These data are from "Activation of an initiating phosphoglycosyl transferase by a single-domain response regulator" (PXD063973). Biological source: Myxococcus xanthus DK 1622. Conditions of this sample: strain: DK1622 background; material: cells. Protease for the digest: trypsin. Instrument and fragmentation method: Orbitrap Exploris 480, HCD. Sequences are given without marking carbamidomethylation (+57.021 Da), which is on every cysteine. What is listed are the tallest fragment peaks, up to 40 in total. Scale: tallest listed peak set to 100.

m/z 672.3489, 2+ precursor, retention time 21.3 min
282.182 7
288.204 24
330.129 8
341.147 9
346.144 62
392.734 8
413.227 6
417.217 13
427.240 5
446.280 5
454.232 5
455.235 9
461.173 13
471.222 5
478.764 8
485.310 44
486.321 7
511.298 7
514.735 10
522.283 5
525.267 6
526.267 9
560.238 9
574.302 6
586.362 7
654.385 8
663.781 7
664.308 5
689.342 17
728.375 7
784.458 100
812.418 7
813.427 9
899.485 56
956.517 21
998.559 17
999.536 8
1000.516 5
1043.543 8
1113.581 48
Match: VMDVDPTTPGALK
Confidence: almost certain
Chemical formula: C58H98N14O20S | Theoretical neutral mass: 1342.6803 Da | Intensity explained: 62% | Source protein: ABC transporter, ATP-binding protein (MXAN_3208, Q1D7G4) | Location: 64-76 | Order taken from the database: V1-M2, P6-T7, P9-K13
Fragment assignments: 485.310: y5 | 586.362: y6 | 784.458: y8 | 392.734: y8++ | 899.485: y9 | 998.559: y10 | 1113.581: y11 | 346.144: b3 | 560.238: b5 | 330.129: int DVD | 454.232: int PTTPG | 461.173: int MDVD | 525.267: int PTTPGA